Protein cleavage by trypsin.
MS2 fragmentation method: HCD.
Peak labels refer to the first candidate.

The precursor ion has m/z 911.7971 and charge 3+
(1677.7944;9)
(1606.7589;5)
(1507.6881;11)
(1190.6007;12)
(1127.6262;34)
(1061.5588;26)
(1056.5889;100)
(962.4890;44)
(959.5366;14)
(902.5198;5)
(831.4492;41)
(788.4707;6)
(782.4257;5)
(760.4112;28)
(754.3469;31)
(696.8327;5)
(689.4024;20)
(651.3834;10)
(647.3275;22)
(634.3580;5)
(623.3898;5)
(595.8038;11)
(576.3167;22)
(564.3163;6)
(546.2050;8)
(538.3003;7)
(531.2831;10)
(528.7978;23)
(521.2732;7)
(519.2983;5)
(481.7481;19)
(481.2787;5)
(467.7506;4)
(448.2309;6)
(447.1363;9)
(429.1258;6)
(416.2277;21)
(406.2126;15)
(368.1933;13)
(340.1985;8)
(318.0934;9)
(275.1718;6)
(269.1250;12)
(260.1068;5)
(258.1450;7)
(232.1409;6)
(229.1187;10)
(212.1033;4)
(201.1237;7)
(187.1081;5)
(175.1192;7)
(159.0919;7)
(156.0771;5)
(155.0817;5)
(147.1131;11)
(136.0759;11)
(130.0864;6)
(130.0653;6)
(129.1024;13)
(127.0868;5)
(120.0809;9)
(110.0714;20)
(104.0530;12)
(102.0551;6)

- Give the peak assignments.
  147.1131 y1 +K | 275.1718 y2 +Q | 406.2126 y3 +M | 519.2983 y4 +I | 576.3167 y5 +G | 689.4024 y6 +L | 788.4707 y7 +V | 902.5198 y8 +N | 959.5366 y9 +G | 1056.5889 y10 +P | 528.7978 y10^2 | 1127.6262 y11 +A | 564.3163 y11^2 | 212.1033 b2 +PN | 448.2309 b4 +VH | 647.3275 b6 +QA | 760.4112 b7 +I | 831.4492 b8 +A | 416.2277 b8^2 | 962.4890 b9 +M | 481.7481 b9^2 | 1061.5588 b10 +V | 531.2831 b10^2 | 1190.6007 b11 +E | 595.8038 b11^2 | 696.8327 b13^2 +SD | 1507.6881 b14 +D | 754.3469 b14^2 | 1606.7589 b15 +V | 1677.7944 b16 +A | 129.1024 y1-18 | 130.0864 y1-17 | 258.1450 y2-17 | 127.0868 int(PG-28) | 155.0817 int(PG) | 201.1237 int(VE-28) | 229.1187 int(VE) | 260.1068 int(MQ) | 269.1250 int(PGN) | 318.0934 int(SDD) | 368.1933 int(PGNV) | 447.1363 int(ESDD) | 481.2787 int(PGNVL) | 538.3003 int(PGNVLG) | 102.0551 imm E | 104.0530 imm M | 110.0714 imm H

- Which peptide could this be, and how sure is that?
  PNVHQAIAMVESDDVAPGNVLGIMQK
Match confidence: 99%

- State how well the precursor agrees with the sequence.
  The calculated m/z is 911.7948, so the error is +2.5 ppm.

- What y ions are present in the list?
  y1, y2, y3, y4, y5, y6, y7, y8, y9, y10 and y11.

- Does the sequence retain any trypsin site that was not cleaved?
  There are none.